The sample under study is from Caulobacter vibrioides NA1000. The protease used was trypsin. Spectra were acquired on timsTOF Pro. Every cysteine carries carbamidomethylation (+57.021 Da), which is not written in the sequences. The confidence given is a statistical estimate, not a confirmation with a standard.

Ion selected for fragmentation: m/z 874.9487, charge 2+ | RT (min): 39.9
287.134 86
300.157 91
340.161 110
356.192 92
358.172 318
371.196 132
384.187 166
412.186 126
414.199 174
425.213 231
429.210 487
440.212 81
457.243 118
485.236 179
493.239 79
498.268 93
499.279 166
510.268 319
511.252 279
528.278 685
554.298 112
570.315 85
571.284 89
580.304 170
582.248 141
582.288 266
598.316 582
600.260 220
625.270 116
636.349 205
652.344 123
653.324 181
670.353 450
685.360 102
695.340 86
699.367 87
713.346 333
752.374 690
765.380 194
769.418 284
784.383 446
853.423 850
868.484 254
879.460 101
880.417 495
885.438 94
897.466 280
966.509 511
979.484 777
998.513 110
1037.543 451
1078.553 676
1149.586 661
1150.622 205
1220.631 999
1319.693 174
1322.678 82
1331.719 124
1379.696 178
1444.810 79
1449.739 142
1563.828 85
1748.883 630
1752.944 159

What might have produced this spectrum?
GQLAGGDLAITPMVSYR (high)

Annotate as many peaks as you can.
300.157 [int DLA], 425.213 [y3], 510.268 [y9-H2O++], 582.248 [b7-NH3], 653.324 [y12-NH3++], 695.340 [b8-NH3], 752.374 [y6], 853.423 [y7], 879.460 [b10-NH3], 966.509 [y8], 1037.543 [y9], 1150.622 [y10], 1322.678 [y12], 1379.696 [y13], 1563.828 [y15]
Probably mixed in: ATNAAVAAVVDESQVFR [z=2] - 287.134 [b3], 358.172 [b4], 429.210 [b5], 528.278 [b6], 636.349 [y5], 670.353 [b8], 769.418 [b9], 868.484 [b10], 880.417 [y7], 979.484 [y8], 1078.553 [y9], 1149.586 [y10], 1220.631 [y11], 1319.693 [y12]